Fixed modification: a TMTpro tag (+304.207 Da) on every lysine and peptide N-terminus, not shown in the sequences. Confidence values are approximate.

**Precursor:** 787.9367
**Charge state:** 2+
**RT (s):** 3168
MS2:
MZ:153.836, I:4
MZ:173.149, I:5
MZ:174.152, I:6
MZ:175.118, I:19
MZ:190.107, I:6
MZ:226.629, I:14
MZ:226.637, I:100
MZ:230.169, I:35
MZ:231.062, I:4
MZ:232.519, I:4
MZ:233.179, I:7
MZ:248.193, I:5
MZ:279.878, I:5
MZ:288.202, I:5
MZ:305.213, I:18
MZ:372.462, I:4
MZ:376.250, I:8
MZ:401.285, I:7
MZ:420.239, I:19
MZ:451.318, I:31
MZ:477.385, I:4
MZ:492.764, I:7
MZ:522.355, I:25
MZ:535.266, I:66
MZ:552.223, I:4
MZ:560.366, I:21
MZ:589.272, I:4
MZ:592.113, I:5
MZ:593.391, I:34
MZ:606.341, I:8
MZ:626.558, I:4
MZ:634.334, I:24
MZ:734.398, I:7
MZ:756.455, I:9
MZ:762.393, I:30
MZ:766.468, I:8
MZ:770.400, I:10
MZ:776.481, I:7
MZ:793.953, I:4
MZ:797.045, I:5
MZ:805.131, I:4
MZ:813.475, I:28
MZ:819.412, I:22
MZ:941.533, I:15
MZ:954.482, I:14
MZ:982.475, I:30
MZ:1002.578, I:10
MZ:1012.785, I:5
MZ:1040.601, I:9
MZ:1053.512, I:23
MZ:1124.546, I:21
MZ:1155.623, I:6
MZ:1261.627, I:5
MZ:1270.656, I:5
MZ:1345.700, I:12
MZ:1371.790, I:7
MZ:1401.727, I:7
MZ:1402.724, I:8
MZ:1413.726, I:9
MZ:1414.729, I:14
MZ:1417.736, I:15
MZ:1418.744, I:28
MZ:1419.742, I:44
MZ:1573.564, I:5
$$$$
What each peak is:
m/z 305.213: cleaved tag
m/z 420.239: b1
m/z 451.318: y1
m/z 522.355: y2
m/z 535.266: b2
m/z 593.391: y3
m/z 606.341: a3
m/z 634.334: b3
m/z 734.398: a4
m/z 756.455: y4
m/z 762.393: b4
m/z 813.475: y5
m/z 819.412: b5
m/z 941.533: y6
m/z 954.482: a6
m/z 982.475: b6
m/z 1040.601: y7
m/z 1053.512: b7
m/z 1124.546: b8
m/z 1155.623: y8
Call: DDVQGYAAK
Posterior probability: 0.99
PTMs: only the fixed ones
Chemical formula: C57[13C]14H113N13[15N]4O22
Precursor error: -0.6 ppm
Bond coverage: 8 of 8
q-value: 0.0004
Precursor neutral mass: 1573.859 Da
Residues whose order the peaks leave open: none

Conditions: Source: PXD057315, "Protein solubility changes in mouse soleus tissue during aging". Organism of origin: Mus musculus. enzyme=trypsin. For these measurements the instrument was Orbitrap Exploris 480 and fragmentation was done by HCD.